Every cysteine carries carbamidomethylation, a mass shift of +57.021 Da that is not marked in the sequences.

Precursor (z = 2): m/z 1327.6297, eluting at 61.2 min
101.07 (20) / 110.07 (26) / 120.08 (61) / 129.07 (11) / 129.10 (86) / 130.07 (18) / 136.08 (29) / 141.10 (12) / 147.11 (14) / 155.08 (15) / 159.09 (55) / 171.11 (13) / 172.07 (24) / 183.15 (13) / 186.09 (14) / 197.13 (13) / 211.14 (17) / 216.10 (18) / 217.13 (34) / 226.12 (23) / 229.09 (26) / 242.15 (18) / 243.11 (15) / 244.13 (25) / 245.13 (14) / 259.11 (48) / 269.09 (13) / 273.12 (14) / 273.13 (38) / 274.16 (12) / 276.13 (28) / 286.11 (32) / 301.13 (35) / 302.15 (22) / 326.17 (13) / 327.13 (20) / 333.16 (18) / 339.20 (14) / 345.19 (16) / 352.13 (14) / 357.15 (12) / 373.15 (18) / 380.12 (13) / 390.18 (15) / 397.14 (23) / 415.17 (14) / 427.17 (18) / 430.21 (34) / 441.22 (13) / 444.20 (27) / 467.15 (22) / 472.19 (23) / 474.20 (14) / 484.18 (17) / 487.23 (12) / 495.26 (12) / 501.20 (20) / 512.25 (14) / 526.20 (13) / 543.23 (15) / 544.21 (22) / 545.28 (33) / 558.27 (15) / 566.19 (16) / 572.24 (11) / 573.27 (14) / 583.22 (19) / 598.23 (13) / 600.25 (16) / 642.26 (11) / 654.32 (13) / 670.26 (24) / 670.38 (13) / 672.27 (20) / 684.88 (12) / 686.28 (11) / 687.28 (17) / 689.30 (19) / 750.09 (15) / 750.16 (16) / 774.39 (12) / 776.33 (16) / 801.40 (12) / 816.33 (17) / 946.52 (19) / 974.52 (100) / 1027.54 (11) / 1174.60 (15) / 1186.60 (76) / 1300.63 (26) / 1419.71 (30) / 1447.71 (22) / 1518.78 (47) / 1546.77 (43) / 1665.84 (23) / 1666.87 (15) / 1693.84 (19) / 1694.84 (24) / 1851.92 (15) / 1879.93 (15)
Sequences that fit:
1. AGPFGQLFRPDNFVFGQSGAGNNWA, very strong, 99%
Modified residues: none
Monoisotopic mass: 2653.2462 Da
Neutral mass: 2653.245 Da
Specificity: one end was not made by the enzyme
Order not shown by the fragments: A1-G2, F4-G5, L7-R9, P10-D11, G16-Q17, G19-N22, W24-A25
Annotated peaks:
276.13 y2
390.18 y3
689.30 y7
776.33 y8
129.07 b2
226.12 b3
430.21 b5
558.27 b6
974.52 b9
1186.60 b11
1300.63 b12
1447.71 b13
1546.77 b14
1693.84 b15
373.15 y3-NH3
544.21 y5-NH3
672.27 y7-NH3
654.32 b7-NH3
801.40 b8-NH3
101.07 a2
946.52 a9
1419.71 a13
1518.78 a14
1665.84 a15
186.09 internal GAG
216.10 internal SGA
243.11 internal AGN
273.12 internal GQS
286.11 internal GNN
302.15 internal GPF
327.13 internal PDN
333.16 internal FGQ
357.15 internal AGNN
415.17 internal NNW
472.19 internal GNNW
474.20 internal PDNF
573.27 internal PDNFV
120.08 F immonium
159.09 W immonium
1694.84 b15 13C

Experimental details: The sample material stems from Macrostomum lignano. Recorded for this sample: strain: DV1. Protease for the digest: trypsin. Mass spectrometer: Q Exactive. Fragmentation method: HCD.